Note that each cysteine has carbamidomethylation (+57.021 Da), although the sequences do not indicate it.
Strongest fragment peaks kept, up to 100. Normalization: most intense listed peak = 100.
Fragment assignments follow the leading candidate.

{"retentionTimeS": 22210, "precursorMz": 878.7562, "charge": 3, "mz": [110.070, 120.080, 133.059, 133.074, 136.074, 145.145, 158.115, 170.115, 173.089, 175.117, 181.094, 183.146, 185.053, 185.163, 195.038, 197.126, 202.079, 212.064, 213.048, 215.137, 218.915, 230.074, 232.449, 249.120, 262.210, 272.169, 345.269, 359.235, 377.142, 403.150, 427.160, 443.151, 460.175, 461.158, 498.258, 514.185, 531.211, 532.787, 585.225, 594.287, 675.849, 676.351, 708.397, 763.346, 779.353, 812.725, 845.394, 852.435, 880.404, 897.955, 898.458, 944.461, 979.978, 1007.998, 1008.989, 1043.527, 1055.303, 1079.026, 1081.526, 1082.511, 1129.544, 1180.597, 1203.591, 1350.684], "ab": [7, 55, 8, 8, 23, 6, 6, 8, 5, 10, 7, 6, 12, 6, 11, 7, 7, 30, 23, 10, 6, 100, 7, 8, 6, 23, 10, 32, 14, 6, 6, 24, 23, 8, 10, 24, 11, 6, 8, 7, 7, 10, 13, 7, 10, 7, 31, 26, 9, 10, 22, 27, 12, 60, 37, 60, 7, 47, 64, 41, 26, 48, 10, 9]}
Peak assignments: 110.070: immonium H, 120.080: immonium F, 136.074: immonium Y, 173.089: int(TA), 175.117: y1, 197.126: int(TL-H2O), 202.079: a2, 212.064: b2-H2O, 213.048: b2-NH3, 215.137: int(TL), 230.074: b2, 249.120: int(FT), 359.235: y3, 377.142: b3, 460.175: b4-H2O, 461.158: b4-NH3, 531.211: b5-H2O, 675.849: y12 2+, 676.351: y12 2+ M+1, 845.394: y7, 897.955: y16 2+, 944.461: y8, 1007.998: y18 2+, 1043.527: y19 2+, 1079.026: y20 2+, 1081.526: y9, 1129.544: y21 2+, 1180.597: y10, 1350.684: y12
Sequence: DNFTAAGYTTLEAVVHVNQEDLAR
Confidence: strong, 90%
Modified residues: none | Formula: C114H176N32O40 | Calculated monoisotopic mass: 2633.2722 Da | Precursor mass error: -9.6 ppm | Protein: Ephrin type-A receptor 4 (EPHA4, P54764) | Neutral mass: 2633.247 Da

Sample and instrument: Sample source (organism): Homo sapiens. The sample: extract: multidrug inhibitor bead kinase enrichment; method: 2 m monolithic silica-C18 column, Q Exactive. Enzyme used for proteolysis: trypsin. MS/MS fragmentation: HCD.